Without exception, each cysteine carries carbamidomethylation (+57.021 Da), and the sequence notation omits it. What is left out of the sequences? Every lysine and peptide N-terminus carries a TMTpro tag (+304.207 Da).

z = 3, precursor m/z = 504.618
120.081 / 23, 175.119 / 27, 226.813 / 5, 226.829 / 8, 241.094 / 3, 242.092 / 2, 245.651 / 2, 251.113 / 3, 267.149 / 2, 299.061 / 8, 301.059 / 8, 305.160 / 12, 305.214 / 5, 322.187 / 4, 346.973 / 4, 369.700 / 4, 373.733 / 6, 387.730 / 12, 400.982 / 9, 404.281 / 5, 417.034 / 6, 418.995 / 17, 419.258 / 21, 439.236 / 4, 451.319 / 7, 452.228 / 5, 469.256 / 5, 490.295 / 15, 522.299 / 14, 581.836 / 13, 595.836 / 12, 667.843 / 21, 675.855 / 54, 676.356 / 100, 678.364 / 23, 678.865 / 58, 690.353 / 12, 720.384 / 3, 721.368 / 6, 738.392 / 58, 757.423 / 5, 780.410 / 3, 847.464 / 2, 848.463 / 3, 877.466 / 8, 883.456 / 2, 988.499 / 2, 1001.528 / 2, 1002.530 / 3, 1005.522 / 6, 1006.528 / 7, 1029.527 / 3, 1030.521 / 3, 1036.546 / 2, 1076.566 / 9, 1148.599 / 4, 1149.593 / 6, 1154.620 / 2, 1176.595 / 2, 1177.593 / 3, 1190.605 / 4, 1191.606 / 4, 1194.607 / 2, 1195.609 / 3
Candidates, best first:
- NAQRPTAFFR - 99%
PTMs: only the fixed ones
Chemical formula: C62[13C]7H107N19[15N]2O17
Monoisotopic mass: 1510.8329 Da
Matched intensity: 38%
Bond coverage: 6 of 9
Species: Bdellovibrio bacteriovorus
Precursor neutral mass: 1510.832 Da
Residues whose order the peaks leave open: Q3-R4, P5-A7
Labelled peaks:
m/z 175.119: y1
m/z 322.187: y2
m/z 469.256: y3
m/z 738.392: y6
m/z 369.700: y6^2
m/z 419.258: b1
m/z 490.295: b2
m/z 387.730: b4^2
m/z 522.299: b7^2
m/z 595.836: b8^2
m/z 305.160: y2-NH3
m/z 452.228: y3-NH3
m/z 720.384: y6-H2O
m/z 721.368: y6-NH3
m/z 877.466: y7-NH3
m/z 439.236: y7-NH3^2
m/z 1005.522: y8-NH3
m/z 1076.566: y9-NH3
m/z 757.423: b4-NH3
m/z 120.081: imm. F
m/z 305.214: tag ion
m/z 1006.528: y8-NH3+i

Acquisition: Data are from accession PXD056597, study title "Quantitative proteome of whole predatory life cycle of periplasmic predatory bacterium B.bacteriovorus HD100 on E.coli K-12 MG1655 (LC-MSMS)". Sample species: Bdellovibrio bacteriovorus HD100. The proteins had been digested by trypsin. Data were collected on Orbitrap Fusion Lumos.